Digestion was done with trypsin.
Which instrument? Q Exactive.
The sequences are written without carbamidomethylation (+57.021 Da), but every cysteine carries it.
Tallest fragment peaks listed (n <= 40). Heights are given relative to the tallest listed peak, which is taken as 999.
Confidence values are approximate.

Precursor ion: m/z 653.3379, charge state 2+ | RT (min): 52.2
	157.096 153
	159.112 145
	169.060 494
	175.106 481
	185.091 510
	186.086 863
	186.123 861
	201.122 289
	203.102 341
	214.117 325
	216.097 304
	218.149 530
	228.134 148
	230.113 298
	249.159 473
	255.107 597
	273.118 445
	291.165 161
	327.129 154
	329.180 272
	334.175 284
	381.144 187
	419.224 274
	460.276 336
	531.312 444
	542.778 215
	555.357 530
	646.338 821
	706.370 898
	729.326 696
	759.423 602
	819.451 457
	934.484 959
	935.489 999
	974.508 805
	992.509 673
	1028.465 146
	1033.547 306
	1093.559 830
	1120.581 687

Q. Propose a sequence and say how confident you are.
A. GQSVDISSLQGSK
Confidence: firm

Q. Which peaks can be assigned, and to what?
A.
b2-NH3	169.06
b2	186.09
b3-H2O	255.11
b3	273.12
y3	291.17
internal SLQ	329.18
y4	419.22
y7	706.37
y8	819.45
y9	934.48
y9 iso1	935.49
y10	1033.55
y11	1120.58